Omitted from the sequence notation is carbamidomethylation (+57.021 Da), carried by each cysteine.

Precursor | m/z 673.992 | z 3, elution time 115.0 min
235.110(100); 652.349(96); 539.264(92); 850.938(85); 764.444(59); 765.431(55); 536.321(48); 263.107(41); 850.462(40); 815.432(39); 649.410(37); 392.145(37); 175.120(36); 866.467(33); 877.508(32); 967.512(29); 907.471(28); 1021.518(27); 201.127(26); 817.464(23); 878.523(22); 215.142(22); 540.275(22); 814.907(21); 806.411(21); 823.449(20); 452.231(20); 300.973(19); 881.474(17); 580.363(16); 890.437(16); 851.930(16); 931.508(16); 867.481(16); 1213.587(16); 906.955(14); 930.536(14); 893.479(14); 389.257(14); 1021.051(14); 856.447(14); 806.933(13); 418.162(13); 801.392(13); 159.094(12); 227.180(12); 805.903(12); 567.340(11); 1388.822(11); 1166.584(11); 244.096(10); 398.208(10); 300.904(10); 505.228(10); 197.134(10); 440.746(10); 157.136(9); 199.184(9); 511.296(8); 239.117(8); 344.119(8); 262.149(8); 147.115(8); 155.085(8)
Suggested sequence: DFELSSQDMTTLLSYNR [0.99]
Modified residues: none; Calculated mass: 2018.9255 Da; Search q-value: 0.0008; Protein match: Aldo-keto reductase family 1 member B1 (AKR1B1, P15121); Position in protein: 278-294; Measured neutral mass: 2018.954 Da; Order taken from the database: D1-F2, S5-Q7, D8-M9, Y15-N16
Annotation:
235.110(100) a2; 652.349(96) y5; 539.264(92) y4; 850.938(85) ?; 764.444(59) ?; 765.431(55) y6; 536.321(48) ?; 263.107(41) b2; 850.462(40) ?; 815.432(39) ?; 649.410(37) ?; 392.145(37) b3; 175.120(36) y1; 866.467(33) y7; 877.508(32) ?; 967.512(29) y8; 907.471(28) ?; 1021.518(27) ?; 201.127(26) ?; 817.464(23) ?; 878.523(22) ?; 215.142(22) ?; 540.275(22) ?; 814.907(21) y14^2; 806.411(21) y14-H2O^2 13C; 823.449(20) ?; 452.231(20) y3; 300.973(19) ?; 881.474(17) ?; 580.363(16) ?; 890.437(16) ?; 851.930(16) ?; 931.508(16) ?; 867.481(16) ?; 1213.587(16) y10; 906.955(14) ?; 930.536(14) ?; 893.479(14) ?; 389.257(14) ?; 1021.051(14) ?; 856.447(14) ?; 806.933(13) ?; 418.162(13) internal SSQD; 801.392(13) ?; 159.094(12) ?; 227.180(12) ?; 805.903(12) y14-H2O^2; 567.340(11) ?; 1388.822(11) ?; 1166.584(11) ?; 244.096(10) ?; 398.208(10) ?; 300.904(10) ?; 505.228(10) b4; 197.134(10) ?; 440.746(10) ?; 157.136(9) ?; 199.184(9) ?; 511.296(8) ?; 239.117(8) ?; 344.119(8) ?; 262.149(8) ?; 147.115(8) ?; 155.085(8) ?

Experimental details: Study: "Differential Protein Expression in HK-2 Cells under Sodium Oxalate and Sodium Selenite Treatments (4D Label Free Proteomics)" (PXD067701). The sample is from Homo sapiens. Experimental condition: strain: HK-2; material: cells; treatment: sodium oxalate. For digestion, trypsin was used. Which instrument and fragmentation? Q Exactive and HCD.